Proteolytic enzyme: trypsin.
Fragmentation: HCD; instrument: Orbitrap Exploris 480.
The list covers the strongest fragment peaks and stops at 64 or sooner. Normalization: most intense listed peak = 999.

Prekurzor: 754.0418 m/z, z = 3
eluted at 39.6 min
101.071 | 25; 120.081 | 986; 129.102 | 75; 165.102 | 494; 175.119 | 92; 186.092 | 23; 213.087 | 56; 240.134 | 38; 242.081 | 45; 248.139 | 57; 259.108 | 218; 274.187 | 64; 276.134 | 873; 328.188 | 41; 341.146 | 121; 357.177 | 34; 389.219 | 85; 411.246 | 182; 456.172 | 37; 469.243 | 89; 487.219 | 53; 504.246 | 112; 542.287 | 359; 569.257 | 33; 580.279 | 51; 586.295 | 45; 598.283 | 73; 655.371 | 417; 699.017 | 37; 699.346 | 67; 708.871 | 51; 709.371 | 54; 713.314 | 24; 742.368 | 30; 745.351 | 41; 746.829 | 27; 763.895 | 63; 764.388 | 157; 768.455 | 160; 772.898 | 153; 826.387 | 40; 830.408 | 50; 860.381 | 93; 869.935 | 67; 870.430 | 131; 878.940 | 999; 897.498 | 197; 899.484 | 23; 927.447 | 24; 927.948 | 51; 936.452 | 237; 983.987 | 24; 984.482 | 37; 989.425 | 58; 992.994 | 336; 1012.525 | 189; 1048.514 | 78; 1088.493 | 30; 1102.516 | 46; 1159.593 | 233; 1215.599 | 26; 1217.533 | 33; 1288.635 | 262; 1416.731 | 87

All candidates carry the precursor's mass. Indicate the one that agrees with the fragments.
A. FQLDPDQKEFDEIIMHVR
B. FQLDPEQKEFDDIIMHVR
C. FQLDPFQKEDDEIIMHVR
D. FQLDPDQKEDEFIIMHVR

Option A.

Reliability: very high, 99%
Fragment matches: 101.07 [immonium Q], 120.08 [immonium F], 175.12 [y1], 213.09 [int(DP)], 248.14 [a2], 259.11 [b2-NH3], 274.19 [y2], 276.13 [b2], 328.19 [y5++], 341.15 [int(PDQ)], 357.18 [int(QLD)], 389.22 [b3], 411.25 [y3], 456.17 [int(DPDQ)], 469.24 [int(PDQK)], 487.22 [b4-NH3], 504.25 [b4], 542.29 [y4], 598.28 [int(PDQKE)], 655.37 [y5], 708.87 [y11++], 709.37 [y11++ iso1], 745.35 [int(PDQKEF)], 746.83 [b12++], 763.90 [y12-H2O++], 764.39 [y12-NH3++], 768.46 [y6], 772.90 [y12++], 830.41 [y13++], 869.94 [y14-H2O++], 870.43 [y14-NH3++], 878.94 [y14++], 897.50 [y7], 927.45 [y15-H2O++], 927.95 [y15-H2O++ iso1], 936.45 [y15++], 983.99 [y16-H2O++], 984.48 [y16-NH3++], 992.99 [y16++], 1012.53 [y8], 1048.51 [y17-NH3++], 1159.59 [y9], 1288.64 [y10], 1416.73 [y11]